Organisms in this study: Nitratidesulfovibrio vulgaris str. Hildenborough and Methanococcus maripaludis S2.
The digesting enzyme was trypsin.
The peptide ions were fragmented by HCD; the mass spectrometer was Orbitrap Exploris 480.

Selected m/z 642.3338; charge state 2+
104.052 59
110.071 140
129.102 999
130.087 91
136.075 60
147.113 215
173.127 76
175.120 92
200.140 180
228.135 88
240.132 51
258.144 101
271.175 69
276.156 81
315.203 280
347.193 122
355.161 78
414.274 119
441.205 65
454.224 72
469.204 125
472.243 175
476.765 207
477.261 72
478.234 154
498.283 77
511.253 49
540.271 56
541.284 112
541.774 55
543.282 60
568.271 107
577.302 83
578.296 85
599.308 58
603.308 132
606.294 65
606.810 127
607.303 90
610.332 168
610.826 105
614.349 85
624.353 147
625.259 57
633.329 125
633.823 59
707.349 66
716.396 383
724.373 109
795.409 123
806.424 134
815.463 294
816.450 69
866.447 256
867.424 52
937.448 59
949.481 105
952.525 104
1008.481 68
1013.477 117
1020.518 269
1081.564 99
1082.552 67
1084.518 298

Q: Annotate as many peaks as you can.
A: M immonium (104.052), y1-H2O (129.102), y1-NH3 (130.087), y1 (147.113), b2 (200.140), y2-H2O (258.144), b3 (271.175), y2 (276.156), y3 (347.193), y4 (478.234), y5 (577.302), y11(2+) (606.810), p-CH4SO(2+) (610.332), p-H2O(2+) (633.329), b7 (707.349), y6 (724.373), y7 (795.409), b8 (806.424), y8 (866.447), y9-CH4SO (949.481), y9 (1013.477), y10-CH4SO (1020.518), y10 (1084.518)

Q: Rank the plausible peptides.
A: AKAM(ox)AAFVMAEK
Match probability: 0.99

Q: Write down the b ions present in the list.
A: b2, b3, b7 and b8.

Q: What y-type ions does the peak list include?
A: y1, y2, y3, y4, y5, y6, y7, y8, y9, y10 and y11.

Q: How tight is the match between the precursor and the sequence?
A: The m/z calculates to 642.3280, so the error is +9.1 ppm.